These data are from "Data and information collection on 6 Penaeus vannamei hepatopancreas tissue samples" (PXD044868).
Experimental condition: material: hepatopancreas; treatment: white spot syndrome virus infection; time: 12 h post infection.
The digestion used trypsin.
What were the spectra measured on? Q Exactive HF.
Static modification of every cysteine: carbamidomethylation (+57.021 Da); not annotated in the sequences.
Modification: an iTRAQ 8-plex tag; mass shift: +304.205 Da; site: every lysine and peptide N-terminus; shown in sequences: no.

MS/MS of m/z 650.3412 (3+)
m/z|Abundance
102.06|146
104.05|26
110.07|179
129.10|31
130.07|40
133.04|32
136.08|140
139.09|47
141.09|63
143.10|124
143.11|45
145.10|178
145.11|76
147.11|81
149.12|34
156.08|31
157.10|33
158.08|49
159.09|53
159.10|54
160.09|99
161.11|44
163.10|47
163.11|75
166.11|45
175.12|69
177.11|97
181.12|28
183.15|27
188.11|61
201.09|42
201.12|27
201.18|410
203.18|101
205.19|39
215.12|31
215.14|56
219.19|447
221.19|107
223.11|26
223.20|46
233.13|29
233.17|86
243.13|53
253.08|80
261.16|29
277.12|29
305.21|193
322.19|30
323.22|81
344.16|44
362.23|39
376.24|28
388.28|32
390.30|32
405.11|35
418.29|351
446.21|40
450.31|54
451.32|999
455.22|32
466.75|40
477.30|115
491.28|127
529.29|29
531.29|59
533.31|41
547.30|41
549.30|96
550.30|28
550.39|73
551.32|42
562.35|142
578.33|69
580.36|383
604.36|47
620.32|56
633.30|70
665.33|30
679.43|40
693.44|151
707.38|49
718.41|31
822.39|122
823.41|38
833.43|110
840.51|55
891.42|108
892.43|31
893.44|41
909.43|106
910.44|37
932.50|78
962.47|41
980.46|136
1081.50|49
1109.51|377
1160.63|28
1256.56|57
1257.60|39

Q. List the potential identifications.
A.
1) ICEDSAEFLEK: 0.99

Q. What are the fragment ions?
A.
immonium E	102.06
immonium C(cam)	133.04
whole tag	305.21
a1	390.30
internal-CED	405.11
b1	418.29
y1	451.32
y2-H2O	562.35
b2	578.33
y2	580.36
y3	693.44
b3	707.38
b4	822.39
y4	840.51
b5-H2O	891.42
b5	909.43
b6	980.46
a7	1081.50
b7	1109.51
b8	1256.56

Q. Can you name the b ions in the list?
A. b1, b2, b3, b4, b5, b6, b7 and b8.